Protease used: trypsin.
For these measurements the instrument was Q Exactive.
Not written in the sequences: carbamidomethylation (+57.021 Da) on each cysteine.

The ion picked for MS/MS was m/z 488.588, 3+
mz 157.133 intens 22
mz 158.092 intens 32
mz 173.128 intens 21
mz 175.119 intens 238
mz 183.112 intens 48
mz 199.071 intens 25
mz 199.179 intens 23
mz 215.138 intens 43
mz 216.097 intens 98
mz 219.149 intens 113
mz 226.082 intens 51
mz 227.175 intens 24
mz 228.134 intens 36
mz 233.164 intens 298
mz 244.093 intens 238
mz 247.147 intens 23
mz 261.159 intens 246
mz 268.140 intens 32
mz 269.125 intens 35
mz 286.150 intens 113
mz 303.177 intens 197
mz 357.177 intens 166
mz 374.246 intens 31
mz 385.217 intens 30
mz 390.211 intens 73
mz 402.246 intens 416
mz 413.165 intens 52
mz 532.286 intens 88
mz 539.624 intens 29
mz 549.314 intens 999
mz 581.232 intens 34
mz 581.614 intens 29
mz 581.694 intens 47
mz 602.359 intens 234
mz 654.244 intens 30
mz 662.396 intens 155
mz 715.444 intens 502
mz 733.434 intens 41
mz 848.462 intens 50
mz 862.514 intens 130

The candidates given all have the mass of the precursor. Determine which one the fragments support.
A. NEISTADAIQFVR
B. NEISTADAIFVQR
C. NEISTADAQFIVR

Final answer: B, NEISTADAIFVQR.

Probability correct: 99%
Identified fragments: y1-NH3 158.092 | y1 175.119 | a2 216.097 | b2-H2O 226.082 | int VQ 228.134 | b2 244.093 | y2-NH3 286.150 | y2 303.177 | b3 357.177 | y3-NH3 385.217 | y3 402.246 | y4-NH3 532.286 | y4 549.314 | y5 662.396 | y6 733.434 | y7 848.462
Likely interfering peptide: IFLLVQSR/2 at m/z 488.30, with b2 261.159 | b3 374.246 | y3 390.211 | y5 602.359 | y6 715.444 | y7 862.514